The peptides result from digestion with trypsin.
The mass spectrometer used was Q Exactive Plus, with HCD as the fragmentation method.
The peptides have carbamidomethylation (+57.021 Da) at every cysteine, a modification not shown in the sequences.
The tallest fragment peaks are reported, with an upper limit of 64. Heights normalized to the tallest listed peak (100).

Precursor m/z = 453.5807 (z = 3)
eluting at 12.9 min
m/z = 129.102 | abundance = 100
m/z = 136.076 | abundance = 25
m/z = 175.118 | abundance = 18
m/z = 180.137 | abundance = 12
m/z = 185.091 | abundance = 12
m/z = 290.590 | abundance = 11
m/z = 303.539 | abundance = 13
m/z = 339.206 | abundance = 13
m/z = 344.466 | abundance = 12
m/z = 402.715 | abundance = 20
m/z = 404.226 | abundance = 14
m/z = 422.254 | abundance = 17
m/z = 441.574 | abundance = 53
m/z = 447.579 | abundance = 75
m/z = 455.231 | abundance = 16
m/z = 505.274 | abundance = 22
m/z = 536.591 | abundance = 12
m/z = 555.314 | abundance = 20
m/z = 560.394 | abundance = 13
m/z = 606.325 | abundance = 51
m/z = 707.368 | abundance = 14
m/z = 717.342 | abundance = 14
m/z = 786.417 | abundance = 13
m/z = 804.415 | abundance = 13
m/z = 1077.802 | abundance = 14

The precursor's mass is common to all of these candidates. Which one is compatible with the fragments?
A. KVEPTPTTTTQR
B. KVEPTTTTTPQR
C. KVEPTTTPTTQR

Candidate A, KVEPTPTTTTQR. b and y ions matched in the spectrum: 8 for A, 4 for B and 6 for C.

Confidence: 0.99
Matched peaks: 175.118 = y1, 404.226 = y3, 505.274 = y4, 606.325 = y5, 707.368 = y6, 804.415 = y7, 402.715 = y7²⁺, 555.314 = b5, 786.417 = y7-H2O, 339.206 = b3-H2O, 447.579 = prec-H2O³⁺